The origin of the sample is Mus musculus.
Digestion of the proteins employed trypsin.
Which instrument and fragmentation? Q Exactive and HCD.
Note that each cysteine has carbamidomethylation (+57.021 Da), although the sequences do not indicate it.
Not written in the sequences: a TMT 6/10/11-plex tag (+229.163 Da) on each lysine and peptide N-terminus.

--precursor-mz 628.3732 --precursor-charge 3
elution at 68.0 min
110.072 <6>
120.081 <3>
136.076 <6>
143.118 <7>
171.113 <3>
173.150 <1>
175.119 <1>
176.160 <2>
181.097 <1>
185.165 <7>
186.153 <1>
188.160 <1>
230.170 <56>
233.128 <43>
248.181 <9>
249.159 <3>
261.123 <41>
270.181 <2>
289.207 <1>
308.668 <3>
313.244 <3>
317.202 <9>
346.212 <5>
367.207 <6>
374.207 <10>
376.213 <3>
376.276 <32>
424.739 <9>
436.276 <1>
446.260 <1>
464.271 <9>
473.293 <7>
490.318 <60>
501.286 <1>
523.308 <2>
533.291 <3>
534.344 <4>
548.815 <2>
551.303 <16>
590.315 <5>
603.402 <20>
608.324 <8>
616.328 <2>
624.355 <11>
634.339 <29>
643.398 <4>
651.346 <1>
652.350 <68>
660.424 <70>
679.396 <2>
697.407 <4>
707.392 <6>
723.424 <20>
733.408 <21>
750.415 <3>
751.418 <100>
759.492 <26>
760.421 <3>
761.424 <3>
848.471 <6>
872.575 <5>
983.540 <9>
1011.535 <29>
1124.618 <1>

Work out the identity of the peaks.
| m/z | ion |
|---|---|
| 376.276 | y1 |
| 490.318 | y2 |
| 603.402 | y3 |
| 660.424 | y4 |
| 759.492 | y5 |
| 872.575 | y6 |
| 317.202 | b1 |
| 464.271 | b2 |
| 551.303 | b3 |
| 652.350 | b4 |
| 751.418 | b5 |
| 848.471 | b6 |
| 1011.535 | b7 |
| 1124.618 | b8 |
| 473.293 | y2-NH3 |
| 643.398 | y4-NH3 |
| 446.260 | b2-H2O |
| 533.291 | b3-H2O |
| 634.339 | b4-H2O |
| 733.408 | b5-H2O |
| 289.207 | a1 |
| 436.276 | a2 |
| 523.308 | a3 |
| 624.355 | a4 |
| 723.424 | a5 |
| 983.540 | a7 |
| 143.118 | internal-GI-CO |
| 171.113 | internal-GI |
| 233.128 | internal-PY-CO |
| 261.123 | internal-PY |
| 270.181 | internal-IVG |
| 374.207 | internal-PYI |
| 120.081 | immonium F |
| 136.076 | immonium Y |
| 230.170 | tag ion |

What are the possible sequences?
- SFSTVPYIVGINK - 99%
Probable co-eluting peptide: SLCLGPTLIYSAK (3+, m/z 627.70): y3 534.344, b3 590.315, y4 697.407, b5 760.421